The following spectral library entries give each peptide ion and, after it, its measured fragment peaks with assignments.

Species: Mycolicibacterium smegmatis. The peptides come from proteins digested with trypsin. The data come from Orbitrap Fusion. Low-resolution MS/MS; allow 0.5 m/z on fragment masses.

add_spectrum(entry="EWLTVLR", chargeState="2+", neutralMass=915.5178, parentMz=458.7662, masses=[129.06,130.09,132.14,133.10,138.96,143.14,147.16,148.97,156.05,157.05,158.12,159.10,160.10,167.10,169.10,170.00,171.07,173.25,175.11,187.16,197.20,200.13,201.25,213.22,215.21,218.14,221.11,225.05,227.27,228.13,239.12,243.10,244.40,270.11,271.09,280.04,281.13,288.11,295.09,298.13,298.93,331.16,370.48,387.34,430.00,437.75,444.20,461.55,488.32,489.10,498.28,504.86,579.38,583.47,601.39,602.36,678.50,763.62,775.58,777.57,791.54,846.60,862.48,874.56], heights=[27.0,52.3,17.1,7.6,6.6,62.8,29.5,38.3,11.6,43.3,8.0,39.7,6.7,10.8,45.2,7.0,12.6,7.8,58.0,25.0,17.0,6.8,5.9,13.2,8.8,7.8,52.6,47.3,7.1,5.7,10.5,8.2,9.2,45.9,24.3,15.6,26.1,60.6,14.0,22.8,16.5,10.6,6.5,42.6,7.2,13.5,6.3,6.6,100.0,17.8,6.6,7.1,8.9,11.3,79.1,15.3,16.4,6.2,10.5,11.5,11.4,7.3,7.2,10.8], annotation=["","","","","","","","","","y1-H2O","","W immonium","","","","","","","y1","","","","","","","","","","","","","","","y2-H2O","","","","a2 or y2","","b2-H2O","","","","y3","","","","","y4","","","","","","y5","y5 13C","","","","","","","",""])
Conf.: 99%

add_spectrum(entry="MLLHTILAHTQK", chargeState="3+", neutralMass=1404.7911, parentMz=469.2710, masses=[129.12,130.12,147.15,159.07,166.08,167.14,172.14,173.17,175.12,187.14,195.04,199.22,209.11,217.18,218.10,221.13,223.20,230.16,232.03,234.07,239.18,240.14,245.11,248.32,251.14,257.26,258.14,314.42,328.35,344.42,350.34,352.18,364.15,365.15,376.26,377.26,433.93,442.52,447.21,461.02,495.38,506.99,513.26,515.72,516.44,524.93,536.33,578.32,584.41,596.32,620.68,629.38,656.36,685.33,694.30,697.47,698.45,709.43,810.55,811.48,893.48,894.51,911.57,912.51], heights=[28.0,25.6,16.8,6.2,16.4,5.6,32.2,6.0,6.2,14.4,9.5,10.2,10.6,100.0,7.9,8.2,7.5,10.4,5.4,12.8,29.8,11.7,19.2,6.4,40.2,11.8,23.2,16.1,17.1,15.0,14.0,12.9,12.9,9.8,30.1,10.9,8.7,7.4,10.9,13.1,21.4,17.8,23.9,25.4,18.7,28.2,13.5,12.2,17.8,9.3,7.4,6.4,6.1,7.3,7.2,14.9,12.3,6.5,13.4,7.2,6.8,6.2,19.0,10.9], annotation=["y1-H2O","","y1","","","","","","","","","","","a2","","","","","","","","","b2","","","y4^2 or y2-H2O","y2-NH3","","","","","","","","y3","y3 13C","","","b8^2 or y8-H2O^2","","b4 or y4-H2O","b9-H2O^2","y4","","","y9^2","","b5-H2O","y5","b5","","","","","","y6","","b6","y7","y7 13C","b8","","y8","y8 13C"])
Conf.: 99%

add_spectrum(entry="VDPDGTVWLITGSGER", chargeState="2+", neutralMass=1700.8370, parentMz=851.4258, masses=[129.13,130.10,136.06,159.05,169.16,175.16,185.18,187.09,193.13,199.16,200.15,213.13,215.13,240.19,249.05,270.15,278.12,288.22,353.20,354.10,361.13,371.12,399.18,452.22,468.22,470.18,505.32,506.29,567.33,585.23,602.37,603.40,606.23,607.34,628.31,656.28,684.35,701.47,719.37,720.38,744.41,751.40,770.13,816.51,817.48,820.56,821.53,832.47,833.47,887.45,888.49,889.47,1018.53,1019.55,1034.62,1035.59,1105.56,1106.56,1117.63,1118.59,1207.60,1275.66,1304.72,1305.60], heights=[12.3,12.1,24.5,13.8,15.3,44.9,13.6,12.0,14.5,13.5,13.1,30.3,11.5,11.7,10.3,23.6,13.4,10.7,46.0,10.3,12.2,25.2,13.1,26.9,11.2,19.3,21.1,13.0,14.6,18.7,19.1,11.0,53.5,12.1,13.8,12.9,10.3,66.4,56.9,25.4,15.5,10.2,10.3,11.9,14.7,14.5,14.2,45.5,23.8,16.6,23.3,11.8,100.0,58.9,20.1,23.7,11.7,15.5,23.3,19.3,11.2,15.3,27.8,14.5], annotation=["","","","W immonium","","y1","","a2","","","","","b2","","","","","","","","y3","","a4","","","","y5","","b6-H2O","b6","","","y6","y6 13C","","a7","b7","","y7","y7 13C","y14^2","","","","","","","y8","y8 13C","","","","y9","y9 13C","","","","","y10","y10 13C","","y12","",""])
Conf.: 99%